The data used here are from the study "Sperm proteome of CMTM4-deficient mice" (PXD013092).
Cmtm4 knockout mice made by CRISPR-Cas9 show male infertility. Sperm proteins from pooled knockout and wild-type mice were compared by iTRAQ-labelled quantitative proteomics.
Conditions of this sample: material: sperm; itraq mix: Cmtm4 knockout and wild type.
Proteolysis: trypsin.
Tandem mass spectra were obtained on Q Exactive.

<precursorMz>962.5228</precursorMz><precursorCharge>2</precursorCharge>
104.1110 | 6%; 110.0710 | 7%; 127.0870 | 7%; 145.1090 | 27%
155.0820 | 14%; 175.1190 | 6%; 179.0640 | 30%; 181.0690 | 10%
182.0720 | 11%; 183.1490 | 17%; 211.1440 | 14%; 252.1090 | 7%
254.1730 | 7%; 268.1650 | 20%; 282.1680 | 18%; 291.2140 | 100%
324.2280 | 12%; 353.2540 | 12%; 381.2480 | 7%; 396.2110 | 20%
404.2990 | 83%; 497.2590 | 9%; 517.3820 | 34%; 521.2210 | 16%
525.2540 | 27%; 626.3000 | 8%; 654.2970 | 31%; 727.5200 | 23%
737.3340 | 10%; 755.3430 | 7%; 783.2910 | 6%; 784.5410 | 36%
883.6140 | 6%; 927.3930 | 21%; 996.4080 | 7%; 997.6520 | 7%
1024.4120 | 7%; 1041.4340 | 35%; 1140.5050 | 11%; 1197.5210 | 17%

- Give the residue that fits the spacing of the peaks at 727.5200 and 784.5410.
  The two peaks differ by 57.0210; this matches glycine (G), residue mass 57.0215.

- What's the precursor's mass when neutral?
  By the relation M = (m/z − 1.00728) × 2, M is 1923.031 Da.

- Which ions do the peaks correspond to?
  m/z 291.21: y1
m/z 404.30: y2
m/z 517.38: y3
m/z 727.52: y5
m/z 784.54: y6
m/z 883.61: y7
m/z 997.65: y8
m/z 282.17: b1
m/z 396.21: b2
m/z 525.25: b3
m/z 654.30: b4
m/z 755.34: b5
m/z 927.39: b7
m/z 1041.43: b8
m/z 521.22: b8(2+)
m/z 1140.51: b9
m/z 1197.52: b10
m/z 737.33: b5-18
m/z 1024.41: b8-17
m/z 254.17: a1
m/z 497.26: a3
m/z 626.30: a4
m/z 127.09: int(GP-28)
m/z 155.08: int(GP)
m/z 183.15: int(PL-28)
m/z 211.14: int(PL)
m/z 268.17: int(GPL)
m/z 324.23: int(PLI)
m/z 381.25: int(GPLI)
m/z 110.07: Imm-H
m/z 145.11: tag ion

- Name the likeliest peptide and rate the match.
  - [iTRAQ4plex]-HNEETGDNVGPLIIK[iTRAQ4plex] 0.99

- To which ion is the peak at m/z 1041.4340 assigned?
  Peak m/z 1041.4340 -> b8: the first 8 residues (HNEETGDN), charge 1+.

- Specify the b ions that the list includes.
  b1, b2, b3, b4, b5, b7, b8, b9 and b10.

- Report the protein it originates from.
  CDGSH iron-sulfur domain-containing protein 1 (Cisd1, Q91WS0), residues 90 to 104.

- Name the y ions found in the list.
  y1, y2, y3, y5, y6, y7 and y8.